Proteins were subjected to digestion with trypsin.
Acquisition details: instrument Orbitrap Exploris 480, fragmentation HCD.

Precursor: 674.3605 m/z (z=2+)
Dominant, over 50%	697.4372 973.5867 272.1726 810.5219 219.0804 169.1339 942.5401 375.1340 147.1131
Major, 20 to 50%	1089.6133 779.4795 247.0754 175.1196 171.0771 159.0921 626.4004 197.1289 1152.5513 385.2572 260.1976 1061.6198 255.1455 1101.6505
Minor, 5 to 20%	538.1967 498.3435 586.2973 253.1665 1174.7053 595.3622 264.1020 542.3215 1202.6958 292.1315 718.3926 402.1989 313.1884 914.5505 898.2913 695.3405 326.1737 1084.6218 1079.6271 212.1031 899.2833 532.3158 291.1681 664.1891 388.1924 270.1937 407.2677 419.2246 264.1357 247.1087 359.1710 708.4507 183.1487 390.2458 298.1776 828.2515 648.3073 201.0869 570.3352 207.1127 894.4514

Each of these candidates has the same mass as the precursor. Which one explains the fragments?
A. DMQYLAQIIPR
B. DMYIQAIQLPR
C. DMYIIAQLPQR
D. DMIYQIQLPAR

A; DMQYLAQIIPR. Looking at matched b and y ions, we get 12 for A, 7 for B, 3 for C and 4 for D.

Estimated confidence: confident
Annotation: 175.1196 is y1; 219.0804 is a2; 247.0754 is b2; 255.1455 is y2-NH3; 264.1357 is int QY-CO; 272.1726 is y2; 292.1315 is int QY; 313.1884 is int LAQ; 375.1340 is b3; 385.2572 is y3; 498.3435 is y4; 538.1967 is b4; 626.4004 is y5; 697.4372 is y6; 810.5219 is y7; 973.5867 is y8; 1084.6218 is y9-NH3; 1101.6505 is y9